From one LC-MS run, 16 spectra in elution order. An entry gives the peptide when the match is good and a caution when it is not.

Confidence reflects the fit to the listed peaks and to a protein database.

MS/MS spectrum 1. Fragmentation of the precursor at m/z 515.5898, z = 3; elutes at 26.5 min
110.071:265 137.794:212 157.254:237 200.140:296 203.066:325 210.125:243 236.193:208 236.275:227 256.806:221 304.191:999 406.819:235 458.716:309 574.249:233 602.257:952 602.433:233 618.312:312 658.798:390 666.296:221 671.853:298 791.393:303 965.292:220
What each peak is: 110.071 imm H, 200.140 y2-18, 203.066 b2, 671.853 y14(2+), 791.393 y9
First choice: SN(+0.98)SITHITN(+0.98)GVSGGAK
Assignment confidence: possible

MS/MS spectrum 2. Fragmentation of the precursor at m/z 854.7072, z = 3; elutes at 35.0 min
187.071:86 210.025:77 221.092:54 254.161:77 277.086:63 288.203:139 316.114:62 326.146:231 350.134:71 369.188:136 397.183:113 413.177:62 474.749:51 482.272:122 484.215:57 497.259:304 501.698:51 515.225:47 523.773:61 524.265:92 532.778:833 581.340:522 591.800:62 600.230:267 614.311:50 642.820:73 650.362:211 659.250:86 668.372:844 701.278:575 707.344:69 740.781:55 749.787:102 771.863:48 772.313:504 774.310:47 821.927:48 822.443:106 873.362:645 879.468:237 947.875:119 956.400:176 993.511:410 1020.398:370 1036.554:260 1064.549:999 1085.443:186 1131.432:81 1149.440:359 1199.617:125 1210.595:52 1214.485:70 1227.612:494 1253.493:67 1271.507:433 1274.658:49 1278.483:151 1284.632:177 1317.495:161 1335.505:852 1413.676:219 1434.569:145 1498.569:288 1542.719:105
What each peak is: none made
First choice: not identified

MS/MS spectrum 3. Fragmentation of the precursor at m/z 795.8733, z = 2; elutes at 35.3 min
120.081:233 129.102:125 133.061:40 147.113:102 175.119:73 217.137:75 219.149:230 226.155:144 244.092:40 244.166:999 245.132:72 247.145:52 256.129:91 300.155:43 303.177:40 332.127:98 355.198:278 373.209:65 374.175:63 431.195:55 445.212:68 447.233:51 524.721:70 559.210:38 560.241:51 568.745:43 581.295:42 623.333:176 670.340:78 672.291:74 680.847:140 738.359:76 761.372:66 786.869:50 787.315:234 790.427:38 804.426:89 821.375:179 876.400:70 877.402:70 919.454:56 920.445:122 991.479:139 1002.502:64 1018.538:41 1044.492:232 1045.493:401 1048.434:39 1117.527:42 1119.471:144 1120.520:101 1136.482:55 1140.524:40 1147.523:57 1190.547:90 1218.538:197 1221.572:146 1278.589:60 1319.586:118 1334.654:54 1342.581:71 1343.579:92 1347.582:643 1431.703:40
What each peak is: 120.081 imm F, 129.102 y1-18, 147.113 y1, 226.155 y2-18, 244.166 y2, 300.155 internal AVE, 355.198 y3-18, 373.209 y3, 524.721 b9(2+), 559.210 b5, 560.241 b10(2+), 623.333 y11(2+), 672.291 b6, 680.847 y12(2+), 738.359 y13(2+), 786.869 p-18(2+), 787.315 b7, 804.426 y7, 919.454 y8, 1048.434 b9, 1119.471 b10, 1190.547 a11, 1218.538 b11, 1319.586 a12, 1347.582 b12
First choice: DDDGRLN(+0.98)NFAVEPK
Assignment confidence: confident
Explained intensity: 56%

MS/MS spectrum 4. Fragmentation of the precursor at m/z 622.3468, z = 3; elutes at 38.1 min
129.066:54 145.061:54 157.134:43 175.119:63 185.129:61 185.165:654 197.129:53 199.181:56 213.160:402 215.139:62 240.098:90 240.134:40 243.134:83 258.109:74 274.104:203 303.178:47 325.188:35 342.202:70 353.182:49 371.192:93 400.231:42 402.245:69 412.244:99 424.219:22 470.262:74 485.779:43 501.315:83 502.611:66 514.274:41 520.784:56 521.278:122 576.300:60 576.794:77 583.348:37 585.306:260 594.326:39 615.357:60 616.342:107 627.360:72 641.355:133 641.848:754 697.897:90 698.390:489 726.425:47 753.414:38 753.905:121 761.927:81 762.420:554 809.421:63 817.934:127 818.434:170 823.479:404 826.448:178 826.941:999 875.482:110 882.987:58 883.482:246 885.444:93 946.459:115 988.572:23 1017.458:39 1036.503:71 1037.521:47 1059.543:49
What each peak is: 129.066 internal AG, 175.119 y1, 185.165 a2, 213.160 b2, 215.139 internal LE-28, 240.098 internal EQ-18, 243.134 internal LE, 258.109 internal EQ, 303.178 y3, 342.202 b3, 353.182 internal LEQ-18, 371.192 internal LEQ, 402.245 y4, 470.262 b4, 501.315 y5, 521.278 y10(2+), 576.300 y11-18(2+), 576.794 y11-17(2+), 583.348 b5, 585.306 y11(2+), 616.342 y6, 641.848 y12(2+), 698.390 y13(2+), 753.414 y14-18(2+), 753.905 y14-17(2+), 762.420 y14(2+), 817.934 y15-18(2+), 818.434 y15-17(2+), 826.941 y15(2+), 883.482 y16(2+), 885.444 y9
First choice: VLEQIIQRPGDN(+0.98)VVAGR
Assignment confidence: probable
Explained intensity: 71%

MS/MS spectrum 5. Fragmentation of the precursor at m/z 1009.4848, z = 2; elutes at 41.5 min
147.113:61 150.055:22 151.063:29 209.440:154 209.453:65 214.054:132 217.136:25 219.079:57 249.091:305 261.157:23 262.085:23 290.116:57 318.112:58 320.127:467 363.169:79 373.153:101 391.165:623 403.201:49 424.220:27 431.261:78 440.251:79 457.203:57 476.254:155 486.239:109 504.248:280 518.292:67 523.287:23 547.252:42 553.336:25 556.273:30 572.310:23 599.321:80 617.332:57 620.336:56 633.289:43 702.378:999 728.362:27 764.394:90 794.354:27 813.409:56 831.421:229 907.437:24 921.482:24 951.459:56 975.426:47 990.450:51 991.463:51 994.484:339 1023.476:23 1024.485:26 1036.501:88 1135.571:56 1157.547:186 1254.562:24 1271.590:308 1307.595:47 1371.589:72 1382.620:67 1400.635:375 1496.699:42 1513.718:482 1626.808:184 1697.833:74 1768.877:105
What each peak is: 147.113 y1, 219.079 internal M(+15.99)A, 249.091 b2, 290.116 internal M(+15.99)AA, 320.127 b3, 363.169 a4, 373.153 b4-18, 391.165 b4, 403.201 internal M(+15.99)AAI, 431.261 y4, 440.251 b5-64, 457.203 internal PSSGQ, 476.254 a5, 486.239 b5-18, 504.248 b5, 518.292 y5, 553.336 b6-64, 556.273 internal PSSGQV, 599.321 b6-18, 617.332 b6, 702.378 y7, 728.362 b7-18, 813.409 y8-18, 831.421 y8, 994.484 y9, 1023.476 b9, 1024.485 b9 iso1, 1157.547 y10, 1254.562 y11-17, 1271.590 y11, 1382.620 y12-18, 1400.635 y12, 1496.699 y13-17, 1513.718 y13, 1626.808 y14, 1697.833 y15, 1768.877 y16
First choice: TM(+15.99)AAILENYYEPSSGQVK via the M+1 peak
Assignment confidence: confident
Explained intensity: 82%

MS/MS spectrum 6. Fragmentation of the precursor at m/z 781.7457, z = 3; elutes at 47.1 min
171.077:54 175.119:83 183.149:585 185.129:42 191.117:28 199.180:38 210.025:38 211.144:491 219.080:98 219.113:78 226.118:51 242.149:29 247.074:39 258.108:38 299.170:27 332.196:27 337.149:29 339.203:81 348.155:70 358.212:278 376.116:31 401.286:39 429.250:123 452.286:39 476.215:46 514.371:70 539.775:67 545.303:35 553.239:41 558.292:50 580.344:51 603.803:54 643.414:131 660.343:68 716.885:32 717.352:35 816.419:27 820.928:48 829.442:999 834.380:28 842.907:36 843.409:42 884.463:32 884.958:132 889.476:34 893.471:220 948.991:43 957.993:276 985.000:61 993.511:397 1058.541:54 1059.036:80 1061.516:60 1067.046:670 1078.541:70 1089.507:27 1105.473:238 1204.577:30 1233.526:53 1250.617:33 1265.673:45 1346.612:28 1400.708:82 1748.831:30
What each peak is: 175.119 y1, 183.149 a2, 191.117 internal FA-28, 211.144 b2, 219.113 internal FA, 226.118 internal QP, 242.149 internal QL, 258.108 internal EQ, 332.196 internal LFA, 339.203 internal PQL, 348.155 internal FAE, 358.212 b3, 429.250 b4, 452.286 internal PQLI, 476.215 internal FAEQ, 539.775 y10(2+), 558.292 b5, 580.344 internal PQLIQ, 603.803 y11(2+), 660.343 y12(2+), 716.885 y13(2+), 820.928 y15-17(2+), 829.442 y15(2+), 884.463 y16-18(2+), 884.958 y16-17(2+), 893.471 y16(2+), 948.991 y17-18(2+), 957.993 y17(2+), 985.000 y18-17(2+), 993.511 y18(2+), 1058.541 y19-17(2+), 1059.036 y19-17(2+) iso1, 1061.516 y10-17, 1067.046 y19(2+), 1078.541 y10
First choice: (+26.02)-ALFAEQPQLIQPGGNAYTSRR
Assignment confidence: probable
Explained intensity: 79%

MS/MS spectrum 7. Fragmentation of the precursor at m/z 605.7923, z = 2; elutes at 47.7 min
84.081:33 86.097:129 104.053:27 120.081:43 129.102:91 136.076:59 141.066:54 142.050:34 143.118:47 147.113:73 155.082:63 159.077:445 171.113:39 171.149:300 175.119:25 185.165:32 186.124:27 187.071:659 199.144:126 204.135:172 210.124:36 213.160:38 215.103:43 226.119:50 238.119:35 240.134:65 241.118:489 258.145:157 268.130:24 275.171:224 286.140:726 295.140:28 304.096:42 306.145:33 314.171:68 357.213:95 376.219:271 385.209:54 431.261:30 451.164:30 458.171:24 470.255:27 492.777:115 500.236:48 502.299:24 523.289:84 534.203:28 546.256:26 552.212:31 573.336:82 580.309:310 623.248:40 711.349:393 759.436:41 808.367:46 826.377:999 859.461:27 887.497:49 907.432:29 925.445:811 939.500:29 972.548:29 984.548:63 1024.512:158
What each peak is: 84.081 imm K-17, 104.053 imm M, 120.081 imm F, 129.102 y1-18, 143.118 internal AV-28, 147.113 y1, 159.077 a2, 171.113 internal AV, 171.149 internal VV-28, 186.124 y2-18, 187.071 b2, 199.144 internal VV, 204.135 y2, 215.103 internal VD, 258.145 a3, 268.130 b3-18, 275.171 y3, 286.140 b3, 304.096 internal DMG, 306.145 internal GFT, 314.171 internal VVD, 357.213 a4, 376.219 y4, 385.209 b4, 451.164 internal DMGF, 500.236 b5, 523.289 y5, 580.309 y6, 711.349 y7, 808.367 y8-18, 826.377 y8, 907.432 y9-18, 925.445 y9, 1024.512 y10
First choice: N(+0.98)AVVDMGFTAGK
Assignment confidence: confident
Explained intensity: 79%

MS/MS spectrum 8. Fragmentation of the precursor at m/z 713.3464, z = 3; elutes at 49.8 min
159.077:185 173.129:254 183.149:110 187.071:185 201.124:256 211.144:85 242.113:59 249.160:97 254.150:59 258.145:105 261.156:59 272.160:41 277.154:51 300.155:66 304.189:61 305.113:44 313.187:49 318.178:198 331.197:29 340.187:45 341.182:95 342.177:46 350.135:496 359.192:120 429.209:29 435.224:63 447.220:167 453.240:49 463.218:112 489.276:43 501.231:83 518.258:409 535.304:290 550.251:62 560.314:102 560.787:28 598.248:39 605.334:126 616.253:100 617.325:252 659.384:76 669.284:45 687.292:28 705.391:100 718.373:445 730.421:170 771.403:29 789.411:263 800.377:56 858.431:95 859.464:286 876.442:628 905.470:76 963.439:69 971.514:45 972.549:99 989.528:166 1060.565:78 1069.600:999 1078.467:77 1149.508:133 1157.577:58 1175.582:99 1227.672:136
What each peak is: 159.077 a2, 173.129 internal LS-28, 187.071 b2, 201.124 internal LS, 249.160 internal YL-28, 254.150 internal ALS-18, 258.145 internal LSG, 261.156 y2, 272.160 internal ALS, 277.154 internal YL, 300.155 internal LDA, 318.178 y3, 350.135 b3, 359.192 internal SATV, 429.209 y4-18, 435.224 a4, 447.220 y4, 463.218 b4, 501.231 y5-17, 518.258 y5, 550.251 b5, 617.325 y6, 718.373 y7, 771.403 y8-18, 789.411 y8, 858.431 y9-18, 876.442 y9, 963.439 b9, 971.514 y10-18, 989.528 y10, 1060.565 y11, 1078.467 b10, 1149.508 b11, 1157.577 y12-18, 1175.582 y12
First choice: GEYLSGS(+27.99)QLDALSATVAEGNK
Assignment confidence: likely
Other contenders: GEYLS(+27.99)GSQLDALSATVAEGNK (unlikely)
Localization is not certain.

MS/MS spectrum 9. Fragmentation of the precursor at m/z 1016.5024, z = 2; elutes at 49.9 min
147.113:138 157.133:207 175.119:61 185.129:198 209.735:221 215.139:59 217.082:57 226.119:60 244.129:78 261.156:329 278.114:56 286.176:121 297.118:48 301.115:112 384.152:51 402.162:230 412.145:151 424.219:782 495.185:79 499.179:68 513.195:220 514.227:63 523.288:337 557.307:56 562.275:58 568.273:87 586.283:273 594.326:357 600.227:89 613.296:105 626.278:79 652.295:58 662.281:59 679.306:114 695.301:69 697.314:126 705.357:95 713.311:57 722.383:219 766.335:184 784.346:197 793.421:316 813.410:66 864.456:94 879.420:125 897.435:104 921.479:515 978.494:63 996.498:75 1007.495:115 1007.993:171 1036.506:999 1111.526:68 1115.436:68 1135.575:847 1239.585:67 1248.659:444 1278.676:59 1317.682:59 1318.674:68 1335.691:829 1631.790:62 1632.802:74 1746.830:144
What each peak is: 175.119 y1, 557.307 y5, 1007.495 p-17(2+), 1007.993 p-17(2+) iso1, 1278.676 y12
First choice: SAFDQGFSDVHLGIGEVPR via the M+1 peak
Assignment confidence: unlikely
Other contenders: SAFDQFGSDVHLGIGEVPR via the M+1 peak (unlikely)
The peaks leave doubt about the order of one residue pair.

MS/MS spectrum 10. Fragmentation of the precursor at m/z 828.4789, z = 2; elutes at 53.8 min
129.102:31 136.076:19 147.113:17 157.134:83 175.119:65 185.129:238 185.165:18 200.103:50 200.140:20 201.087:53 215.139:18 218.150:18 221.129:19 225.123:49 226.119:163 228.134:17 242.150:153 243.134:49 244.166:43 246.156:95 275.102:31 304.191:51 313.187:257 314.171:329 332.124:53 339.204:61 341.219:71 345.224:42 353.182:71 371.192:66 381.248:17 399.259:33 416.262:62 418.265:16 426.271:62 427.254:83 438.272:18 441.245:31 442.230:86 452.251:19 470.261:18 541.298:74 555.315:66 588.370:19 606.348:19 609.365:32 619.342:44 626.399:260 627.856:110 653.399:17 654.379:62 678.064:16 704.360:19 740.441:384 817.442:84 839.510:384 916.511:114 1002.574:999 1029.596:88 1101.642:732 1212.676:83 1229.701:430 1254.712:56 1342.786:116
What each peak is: 136.076 imm Y, 157.134 a2, 175.119 y1, 185.129 b2, 200.140 internal QV-28, 201.087 internal AQ(+0.98), 215.139 internal Q(+0.98)L-28, 228.134 internal QV, 242.150 internal LQ, 243.134 internal Q(+0.98)L, 246.156 y2, 314.171 b3, 341.219 internal LQV, 345.224 y3, 371.192 internal Q(+0.98)LQ, 381.248 internal PIAV, 399.259 a4, 416.262 y4, 427.254 b4, 442.230 internal AQ(+0.98)LQ, 470.261 internal Q(+0.98)LQV, 555.315 b5, 626.399 y6, 654.379 b6, 740.441 y7, 817.442 b7, 839.510 y8, 916.511 b8, 1002.574 y9, 1101.642 y10, 1212.676 y11-17, 1229.701 y11, 1342.786 y12
First choice: IAQ(+0.98)LQVYVNPIAVAR
Assignment confidence: confident
Explained intensity: 77%

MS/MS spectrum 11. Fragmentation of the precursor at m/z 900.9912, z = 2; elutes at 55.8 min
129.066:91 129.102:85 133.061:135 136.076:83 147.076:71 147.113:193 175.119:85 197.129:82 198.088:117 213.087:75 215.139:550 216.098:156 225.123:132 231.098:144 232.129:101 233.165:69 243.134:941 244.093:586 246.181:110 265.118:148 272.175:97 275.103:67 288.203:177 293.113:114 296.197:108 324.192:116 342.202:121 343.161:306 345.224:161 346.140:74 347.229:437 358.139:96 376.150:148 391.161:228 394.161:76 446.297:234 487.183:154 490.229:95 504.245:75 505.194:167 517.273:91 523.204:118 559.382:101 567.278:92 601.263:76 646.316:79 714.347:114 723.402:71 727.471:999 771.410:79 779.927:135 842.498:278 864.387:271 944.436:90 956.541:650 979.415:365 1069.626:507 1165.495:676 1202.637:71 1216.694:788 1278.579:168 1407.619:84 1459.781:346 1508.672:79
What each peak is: 129.102 y1-18, 147.113 y1, 213.087 internal DP, 215.139 a2, 216.098 internal N(+0.98)Q-28, 225.123 b2-18, 243.134 b2, 244.093 internal N(+0.98)Q, 246.181 y2, 324.192 b3-18, 342.202 b3, 343.161 internal VN(+0.98)Q, 347.229 y3, 391.161 internal N(+0.98)QF, 446.297 y4, 490.229 internal VN(+0.98)QF, 504.245 internal N(+0.98)QFL, 559.382 y5, 567.278 b5-18, 714.347 b6-18, 727.471 y7, 771.410 y14-17(2+), 779.927 y14(2+), 842.498 y8, 956.541 y9, 1069.626 y10, 1216.694 y11, 1459.781 y13
First choice: ELVN(+0.98)QFLNDPALVTVK
Assignment confidence: probable
Other contenders: ELVNQ(+0.98)FLNDPALVTVK (unlikely)
Localization is not certain.
Explained intensity: 64%

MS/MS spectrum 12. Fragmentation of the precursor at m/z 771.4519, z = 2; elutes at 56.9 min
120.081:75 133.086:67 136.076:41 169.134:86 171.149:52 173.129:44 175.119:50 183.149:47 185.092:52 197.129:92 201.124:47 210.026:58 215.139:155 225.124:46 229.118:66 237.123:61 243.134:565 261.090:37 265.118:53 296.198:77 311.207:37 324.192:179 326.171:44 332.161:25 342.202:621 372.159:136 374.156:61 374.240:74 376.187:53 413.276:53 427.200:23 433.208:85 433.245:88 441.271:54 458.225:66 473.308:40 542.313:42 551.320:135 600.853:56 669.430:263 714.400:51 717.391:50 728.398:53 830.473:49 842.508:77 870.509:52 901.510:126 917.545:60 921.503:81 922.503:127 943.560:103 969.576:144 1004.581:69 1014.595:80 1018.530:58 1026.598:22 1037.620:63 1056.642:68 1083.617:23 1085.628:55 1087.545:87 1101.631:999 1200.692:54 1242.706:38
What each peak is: 120.081 imm F, 169.134 internal VP-28, 185.092 internal PS, 197.129 internal VP, 215.139 a2, 225.124 b2-18, 243.134 b2, 296.198 internal VVP, 324.192 b3-18, 332.161 internal PSF, 342.202 b3, 374.240 y4, 413.276 a4, 433.208 internal PSFT, 441.271 b4, 473.308 y5, 542.313 y11-18(2+), 551.320 y11(2+), 600.853 y12(2+), 669.430 y7, 917.545 y9, 1004.581 y10, 1083.617 y11-18, 1101.631 y11, 1200.692 y12
First choice: ELVVPSFTPVVK(+14.02)VGG
Assignment confidence: probable
Explained intensity: 61%

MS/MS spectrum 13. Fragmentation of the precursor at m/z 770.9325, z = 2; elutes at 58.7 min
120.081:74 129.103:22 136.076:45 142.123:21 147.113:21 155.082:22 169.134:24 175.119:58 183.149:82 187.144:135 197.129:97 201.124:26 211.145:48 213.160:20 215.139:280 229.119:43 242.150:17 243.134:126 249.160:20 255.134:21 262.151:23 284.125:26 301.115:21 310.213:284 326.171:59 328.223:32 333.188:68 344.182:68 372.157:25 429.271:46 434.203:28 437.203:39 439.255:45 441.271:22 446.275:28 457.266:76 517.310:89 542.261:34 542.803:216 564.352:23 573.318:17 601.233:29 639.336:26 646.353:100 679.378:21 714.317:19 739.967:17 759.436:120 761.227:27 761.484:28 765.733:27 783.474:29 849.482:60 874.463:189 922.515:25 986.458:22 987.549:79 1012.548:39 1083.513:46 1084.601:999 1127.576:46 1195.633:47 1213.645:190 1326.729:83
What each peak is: 175.119 y1, 183.149 internal PI-28, 187.144 a2, 197.129 b2-18, 201.124 internal ID-28, 211.145 internal PI, 215.139 b2, 229.119 internal ID, 243.134 internal IE, 262.151 y2, 310.213 b3-18, 326.171 internal PID, 328.223 b3, 333.188 y3, 344.182 internal TIE, 429.271 a4, 439.255 b4-18, 446.275 y4, 457.266 b4, 517.310 y5, 542.803 y10(2+), 639.336 internal PIDLEA, 646.353 y6, 759.436 y7, 874.463 y8, 987.549 y9, 1084.601 y10, 1195.633 y11-18, 1213.645 y11, 1326.729 y12
First choice: LTIEPIDLEAIASR
Assignment confidence: confident
Explained intensity: 79%
Specificity: one end was not made by the enzyme

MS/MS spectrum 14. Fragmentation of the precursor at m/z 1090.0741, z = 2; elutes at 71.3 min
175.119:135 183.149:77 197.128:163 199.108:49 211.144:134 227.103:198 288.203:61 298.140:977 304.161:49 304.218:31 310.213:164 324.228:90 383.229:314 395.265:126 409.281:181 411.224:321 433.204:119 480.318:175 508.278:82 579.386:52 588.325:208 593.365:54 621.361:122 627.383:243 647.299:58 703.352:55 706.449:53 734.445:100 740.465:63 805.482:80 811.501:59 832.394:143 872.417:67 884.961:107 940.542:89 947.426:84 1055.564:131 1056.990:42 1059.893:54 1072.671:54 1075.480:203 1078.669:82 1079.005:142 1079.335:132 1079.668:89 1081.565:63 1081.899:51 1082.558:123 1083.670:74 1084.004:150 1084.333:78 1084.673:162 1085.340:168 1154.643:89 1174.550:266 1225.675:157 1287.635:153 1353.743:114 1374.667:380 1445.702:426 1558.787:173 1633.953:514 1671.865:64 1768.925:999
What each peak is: 175.119 y1, 183.149 internal LP-28, 199.108 a2, 211.144 internal LP, 227.103 b2, 298.140 b3, 324.228 internal LPL, 383.229 a4, 395.265 internal ALPL, 411.224 b4, 508.278 b5, 588.325 y4, 593.365 a6, 621.361 b6, 703.352 y5, 706.449 a7, 734.445 b7, 805.482 b8, 832.394 y6, 884.961 y15(2+), 947.426 y7, 1075.480 y8, 1081.565 p-17(2+), 1174.550 y9, 1287.635 y10, 1374.667 y11, 1445.702 y12, 1558.787 y13, 1671.865 y14, 1768.925 y15
First choice: PEALPLLASLVQDEDWQVR
Assignment confidence: confident
Explained intensity: 61%
Specificity: one end was not made by the enzyme

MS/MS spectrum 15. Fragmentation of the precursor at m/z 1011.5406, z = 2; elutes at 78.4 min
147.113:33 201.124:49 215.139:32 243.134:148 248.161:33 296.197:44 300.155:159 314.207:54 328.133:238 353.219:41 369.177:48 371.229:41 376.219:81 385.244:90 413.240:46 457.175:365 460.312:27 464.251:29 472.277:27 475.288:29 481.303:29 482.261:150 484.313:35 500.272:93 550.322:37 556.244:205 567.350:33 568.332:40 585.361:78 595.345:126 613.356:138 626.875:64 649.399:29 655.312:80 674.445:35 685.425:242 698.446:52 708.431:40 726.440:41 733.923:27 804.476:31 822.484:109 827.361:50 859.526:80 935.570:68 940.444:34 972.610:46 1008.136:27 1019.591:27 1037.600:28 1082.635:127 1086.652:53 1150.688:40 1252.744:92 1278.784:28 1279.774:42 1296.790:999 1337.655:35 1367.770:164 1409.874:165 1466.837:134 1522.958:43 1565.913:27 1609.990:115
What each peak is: 147.113 y1, 248.161 y2, 328.133 b3, 376.219 y4, 413.240 internal ALEV, 457.175 b4, 475.288 y5, 556.244 b5, 626.875 y12(2+), 655.312 b6, 685.425 y7, 733.923 y14(2+), 804.476 y8-18, 822.484 y8, 827.361 b8, 935.570 y9, 940.444 b9, 1082.635 y10, 1252.744 y12, 1337.655 b12, 1367.770 y13, 1466.837 y14, 1565.913 y15
First choice: C(+39.99)ALEVVDGLFLHPLVGATK
Assignment confidence: likely

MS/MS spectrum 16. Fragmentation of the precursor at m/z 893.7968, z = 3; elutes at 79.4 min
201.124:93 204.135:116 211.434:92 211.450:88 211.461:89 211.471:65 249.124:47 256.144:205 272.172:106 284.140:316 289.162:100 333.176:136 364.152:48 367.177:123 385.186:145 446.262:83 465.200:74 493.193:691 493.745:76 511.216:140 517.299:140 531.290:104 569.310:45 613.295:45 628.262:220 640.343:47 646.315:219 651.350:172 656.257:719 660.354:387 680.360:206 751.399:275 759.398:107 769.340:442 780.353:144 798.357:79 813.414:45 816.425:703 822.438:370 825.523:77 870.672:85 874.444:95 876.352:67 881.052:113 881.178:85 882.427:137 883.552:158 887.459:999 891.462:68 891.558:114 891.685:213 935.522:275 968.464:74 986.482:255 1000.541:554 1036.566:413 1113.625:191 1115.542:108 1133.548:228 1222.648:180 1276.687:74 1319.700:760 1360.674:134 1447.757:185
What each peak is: 201.124 a2, 204.135 y2, 333.176 y3, 367.177 internal PWT-18, 385.186 internal PWT, 446.262 y4, 511.216 b5-18, 517.299 y5, 569.310 internal PWTLA, 640.343 internal PWTLAA, 651.350 y12-18(2+), 660.354 y12(2+), 680.360 y6, 751.399 y7, 798.357 b8-18, 822.438 y8, 935.522 y9, 968.464 b10-18, 986.482 b10, 1036.566 y10, 1115.542 b11-18, 1133.548 b11, 1222.648 y11, 1319.700 y12, 1360.674 b14, 1447.757 y14
First choice: EVGN(+0.98)QSTVLGFVGAPWTLAAYAIEGK
Assignment confidence: likely
Other contenders: EVGNQ(+0.98)STVLGFVGAPWTLAAYAIEGK (unlikely)
Localization is not certain.

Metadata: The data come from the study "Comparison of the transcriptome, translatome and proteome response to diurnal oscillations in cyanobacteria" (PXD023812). The sample under study is from Synechocystis sp. PCC 6803 substr. GT-I. The sample: strain: PCC 6803 substrain GT-I; material: cells; medium: BG-11; setting: turbidostat photobioreactor, artificial day-night light regime, 7% CO2. The digesting enzyme was trypsin. For these measurements the instrument was Q Exactive HF and fragmentation was done by HCD.